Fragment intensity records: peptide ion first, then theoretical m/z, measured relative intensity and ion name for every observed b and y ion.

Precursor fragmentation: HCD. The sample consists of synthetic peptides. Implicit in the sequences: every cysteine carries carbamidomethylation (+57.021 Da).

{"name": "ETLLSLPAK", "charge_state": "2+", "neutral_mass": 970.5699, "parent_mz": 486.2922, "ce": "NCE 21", "mass": [147.113,218.150,231.098,314.705,315.203,344.182,371.247,421.771,428.287,457.266,515.319,544.298,628.403,657.382,741.487,842.535], "I": [0.026,0.014,0.092,0.038,0.329,0.059,0.096,0.017,0.229,0.025,1.000,0.009,0.427,0.003,0.234,0.013], "annotation": ["y1","y2","b2","y6(2+)","y3","b3","y7(2+)","y8(2+)","y4","b4","y5","b5","y6","b6","y7","y8"]}

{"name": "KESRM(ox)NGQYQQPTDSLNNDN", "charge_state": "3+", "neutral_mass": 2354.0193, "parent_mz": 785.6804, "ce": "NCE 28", "mass": [133.061,248.088,362.131,410.193,474.222,476.174,555.753,589.258,619.783,676.290,683.812,762.356,782.862,840.376,883.892,940.434,947.436,989.417,997.455,1054.477,1110.500,1111.990,1238.558,1366.617], "I": [0.299,0.196,0.127,0.029,0.097,0.079,0.091,0.025,0.299,0.038,1.000,0.040,0.118,0.263,0.263,0.309,0.065,0.181,0.258,0.122,0.050,0.158,0.045,0.052], "annotation": ["y1","y2","y3","b7(2+)","b8(2+)","y4","b9(2+)","y5","b10(2+)","y6","b11(2+)","b6","b13(2+)","b14(2+)","b15(2+)","b16(2+)","b8","y9","b17(2+)","b18(2+)","b9","b19(2+)","b10","b11"]}

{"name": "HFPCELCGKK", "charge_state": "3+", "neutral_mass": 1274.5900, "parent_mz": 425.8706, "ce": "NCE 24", "mass": [147.113,246.634,271.613,275.208,285.135,303.176,332.229,336.134,367.697,382.187,392.676,447.712,492.260,496.239,542.218,569.773,605.344,671.261,734.387,784.345,894.417,944.375,1001.397], "I": [0.137,0.111,0.068,0.024,0.441,0.175,0.202,0.166,0.024,0.014,0.015,0.020,1.000,0.593,0.382,0.328,0.442,0.737,0.166,0.135,0.053,0.017,0.017], "annotation": ["y1","y4(2+)","b4(2+)","y2","b2","y5(2+)","y3","b5(2+)","y6(2+)","b3","b6(2+)","y7(2+)","y4","y8(2+)","b4","y9(2+)","y5","b5","y6","b6","y7","b7","b8"]}

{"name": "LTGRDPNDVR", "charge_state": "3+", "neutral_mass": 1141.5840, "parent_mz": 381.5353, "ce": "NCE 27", "mass": [175.119,215.139,272.148,274.187,300.659,389.214,428.262,436.223,464.733,503.257,515.257,543.289,600.310,715.337], "I": [0.077,0.056,0.006,0.762,0.032,0.027,0.006,0.004,0.497,0.025,1.000,0.030,0.152,0.019], "annotation": ["y1","b2","b5(2+)","y2","y5(2+)","y3","b4","y7(2+)","y8(2+)","y4","y9(2+)","b5","y5","y6"]}

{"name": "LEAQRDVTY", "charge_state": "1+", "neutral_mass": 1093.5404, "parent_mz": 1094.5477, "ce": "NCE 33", "mass": [243.134,314.171,442.230,598.331,653.325,713.358,781.384,812.426,852.421,913.474], "I": [0.135,0.073,0.066,0.256,0.149,0.512,0.081,0.148,1.000,0.237], "annotation": ["b2","b3","b4","b5","y5","b6","y6","b7","y7","b8"]}

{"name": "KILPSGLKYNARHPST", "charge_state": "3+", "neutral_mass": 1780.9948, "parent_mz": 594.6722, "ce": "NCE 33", "mass": [120.066,207.098,242.186,304.150,355.270,441.209,537.278,539.355,596.377,597.310,622.331,665.847,668.347,709.461,714.373,739.933,770.915,782.390,827.457,945.454,1073.549,1330.686], "I": [0.117,0.035,0.215,0.251,0.137,0.039,0.073,0.016,0.075,0.035,0.059,0.118,0.057,0.032,1.000,0.053,0.479,0.137,0.174,0.186,0.064,0.014], "annotation": ["y1","y2","b2","y3","b3","y4","y9(2+)","b5","b6","y5","y11(2+)","y12(2+)","y6","b7","y13(2+)","b13(2+)","y14(2+)","y7","y15(2+)","y8","y9","y12"]}

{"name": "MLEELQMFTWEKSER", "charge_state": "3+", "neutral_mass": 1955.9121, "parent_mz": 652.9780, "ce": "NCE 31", "mass": [175.119,245.132,304.162,374.174,391.194,417.709,468.233,503.217,519.289,541.767,607.287,648.331,671.316,727.858,744.360,783.870,792.380,834.410,856.901,913.443,935.458,1082.526,1213.567,1341.626,1454.710], "I": [0.157,0.642,0.029,0.202,0.309,0.064,0.116,0.114,0.350,0.208,0.390,0.427,0.386,0.542,0.032,0.129,0.445,0.613,1.000,0.422,0.899,0.963,0.729,0.265,0.059], "annotation": ["y1","b2","y2","b3","y3","y6(2+)","y7(2+)","b4","y4","y8(2+)","y9(2+)","y5","y10(2+)","y11(2+)","b6","b12(2+)","y12(2+)","y6","y13(2+)","y14(2+)","y7","y8","y9","y10","y11"]}

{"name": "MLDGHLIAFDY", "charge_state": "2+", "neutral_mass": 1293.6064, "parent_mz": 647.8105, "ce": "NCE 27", "mass": [182.081,245.132,297.108,360.159,390.707,426.226,444.177,499.760,515.214,554.239,557.273,582.290,628.298,667.323,741.382,780.407,851.444,878.441,935.462,998.513,1050.489,1113.540,1163.573], "I": [0.705,0.141,1.000,0.025,0.017,0.055,0.147,0.018,0.089,0.089,0.262,0.005,0.012,0.271,0.008,0.538,0.575,0.007,0.018,0.466,0.139,0.506,0.042], "annotation": ["y1","b2","y2","b3","b7(2+)","b8(2+)","y3","b9(2+)","y4","b5","b10(2+)","y10(2+)","y5","b6","y6","b7","b8","y7","y8","b9","y9","b10","y10"]}

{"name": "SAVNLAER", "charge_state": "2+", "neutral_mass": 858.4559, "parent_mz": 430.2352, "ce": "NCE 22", "mass": [159.076,175.119,258.145,301.666,304.162,351.201,372.188,375.199,386.719,485.272,488.283,556.309,602.326,701.394,772.431], "I": [0.463,0.048,0.210,0.016,0.077,0.390,0.074,0.417,0.030,0.062,0.297,0.010,1.000,0.613,0.028], "annotation": ["b2","y1","b3","y5(2+)","y2","y6(2+)","b4","y3","y7(2+)","b5","y4","b6","y5","y6","y7"]}

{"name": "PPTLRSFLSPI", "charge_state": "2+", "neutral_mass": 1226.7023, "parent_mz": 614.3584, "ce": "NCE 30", "mass": [132.102,195.113,229.155,283.176,296.160,316.187,400.227,409.245,456.769,500.285,548.811,565.346,565.832,652.378,799.446,819.472,912.530,932.556,999.562,1033.604,1130.657], "I": [0.010,0.027,1.000,0.002,0.012,0.165,0.023,0.004,0.061,0.160,0.065,0.021,0.083,0.009,0.032,0.016,0.140,0.025,0.341,0.101,0.324], "annotation": ["y1","b2","y2","b5(2+)","b3","y3","b7(2+)","b4","b8(2+)","b9(2+)","b10(2+)","b5","y10(2+)","b6","b7","y7","b8","y8","b9","y9","y10"]}

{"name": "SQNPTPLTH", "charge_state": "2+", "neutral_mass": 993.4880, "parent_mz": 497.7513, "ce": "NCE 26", "mass": [156.077,216.098,234.134,257.124,284.658,330.141,333.184,370.208,390.206,427.194,454.235,467.261,528.241,568.309,665.362,738.378,779.405,839.426], "I": [0.066,1.000,0.001,0.051,0.005,0.249,0.060,0.007,0.149,0.005,0.020,0.331,0.012,0.078,0.735,0.002,0.616,0.004], "annotation": ["y1","b2","y4(2+)","y2","y5(2+)","b3","y6(2+)","y3","y7(2+)","b4","y8(2+)","y4","b5","y5","y6","b7","y7","b8"]}

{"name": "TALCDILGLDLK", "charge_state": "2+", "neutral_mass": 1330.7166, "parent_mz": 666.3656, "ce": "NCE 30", "mass": [147.113,173.092,260.197,286.176,375.224,488.308,523.781,545.329,561.234,580.323,658.413,674.318,771.497,787.402,886.524,1046.555,1159.639], "I": [0.266,0.704,0.329,0.284,0.128,0.077,0.175,0.588,0.095,0.505,0.375,0.136,0.230,0.099,0.771,1.000,0.459], "annotation": ["y1","b2","y2","b3","y3","y4","y9(2+)","y5","b5","y10(2+)","y6","b6","y7","b7","y8","y9","y10"]}